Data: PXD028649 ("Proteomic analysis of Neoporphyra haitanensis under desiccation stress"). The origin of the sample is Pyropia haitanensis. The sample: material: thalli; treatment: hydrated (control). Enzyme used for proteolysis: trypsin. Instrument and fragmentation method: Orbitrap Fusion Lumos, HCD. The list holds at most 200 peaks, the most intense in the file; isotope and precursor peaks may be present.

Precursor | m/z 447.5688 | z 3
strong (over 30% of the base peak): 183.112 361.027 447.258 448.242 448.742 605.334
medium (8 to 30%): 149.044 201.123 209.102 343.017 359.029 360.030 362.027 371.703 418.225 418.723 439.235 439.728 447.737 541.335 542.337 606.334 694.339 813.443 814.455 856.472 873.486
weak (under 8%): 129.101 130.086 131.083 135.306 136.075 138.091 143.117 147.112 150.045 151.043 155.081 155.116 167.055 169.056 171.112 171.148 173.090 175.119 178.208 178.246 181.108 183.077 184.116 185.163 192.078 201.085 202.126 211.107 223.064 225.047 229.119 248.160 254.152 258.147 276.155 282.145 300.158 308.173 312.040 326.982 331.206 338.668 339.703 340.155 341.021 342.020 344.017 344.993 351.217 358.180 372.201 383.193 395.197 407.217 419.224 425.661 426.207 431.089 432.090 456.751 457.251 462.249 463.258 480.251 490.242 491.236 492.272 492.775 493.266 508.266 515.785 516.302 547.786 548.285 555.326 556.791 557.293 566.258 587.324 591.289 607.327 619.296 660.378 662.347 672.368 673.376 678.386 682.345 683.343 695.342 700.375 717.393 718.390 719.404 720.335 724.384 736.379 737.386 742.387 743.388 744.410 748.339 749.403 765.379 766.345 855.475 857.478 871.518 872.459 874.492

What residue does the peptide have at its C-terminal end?
K, lysine.

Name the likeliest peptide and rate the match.
EVEAVAHPIM[Oxidation]TK, 0.99

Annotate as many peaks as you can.
y1 147.112; y2 248.160; y3 395.197; y5 605.334; y6 742.387; y6(2+) 371.703; y7 813.443; y7(2+) 407.217; y8(2+) 456.751; y9(2+) 492.272; y10(2+) 556.791; b2 229.119; y1-18 129.101; y1-17 130.086; y5-64 541.335; y5-18 587.324; y6-18 724.384; y6-64(2+) 339.703; y10-18(2+) 547.786; y10-17(2+) 548.285; b2-18 211.107; b3-18 340.155; a2 201.123; int VAH 308.173; int PIM[Oxidation] 358.180; a2 iso1 202.126; y6(2+) iso1 372.201; y8(2+) iso1 457.251; y9(2+) iso1 492.775; y5-64 iso1 542.337; y10(2+) iso1 557.293; y5 iso1 606.334

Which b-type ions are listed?
b2.

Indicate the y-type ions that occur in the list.
y1, y2, y3, y5, y6, y7, y8, y9 and y10.